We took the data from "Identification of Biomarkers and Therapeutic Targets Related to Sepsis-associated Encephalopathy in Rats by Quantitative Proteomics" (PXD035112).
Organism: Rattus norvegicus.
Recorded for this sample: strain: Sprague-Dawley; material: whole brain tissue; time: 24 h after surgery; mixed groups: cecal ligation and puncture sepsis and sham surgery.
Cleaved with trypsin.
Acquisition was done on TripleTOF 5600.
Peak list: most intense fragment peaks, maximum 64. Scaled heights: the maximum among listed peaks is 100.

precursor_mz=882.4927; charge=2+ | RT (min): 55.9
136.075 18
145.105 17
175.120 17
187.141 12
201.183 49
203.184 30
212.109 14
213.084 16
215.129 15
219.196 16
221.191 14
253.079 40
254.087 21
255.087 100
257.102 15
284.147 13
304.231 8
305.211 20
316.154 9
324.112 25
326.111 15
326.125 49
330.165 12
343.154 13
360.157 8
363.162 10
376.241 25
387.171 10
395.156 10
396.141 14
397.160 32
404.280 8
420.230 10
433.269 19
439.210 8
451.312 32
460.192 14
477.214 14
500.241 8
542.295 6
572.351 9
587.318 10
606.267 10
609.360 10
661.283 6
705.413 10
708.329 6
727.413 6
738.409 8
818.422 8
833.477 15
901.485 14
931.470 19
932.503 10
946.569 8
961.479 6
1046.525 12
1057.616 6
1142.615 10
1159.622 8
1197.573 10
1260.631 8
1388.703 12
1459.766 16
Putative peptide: (+304.21)-AGATLDILVENMGR
Confidence in the match: 0.90
Could also be: nothing close
Mods: an iTRAQ 8-plex tag on the N-terminus
Calculated mass: 1762.9554 Da
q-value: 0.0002
Measured neutral mass: 1762.971 Da
Annotation: 305.211 (intact tag) | 433.269 (b2) | 175.120 (y1) | 833.477 (b6) | 460.192 (y4-NH3) | 1046.525 (y9) | 1388.703 (y13) | 606.267 (y5) | 818.422 (y7) | 1159.622 (y10) | 946.569 (b7)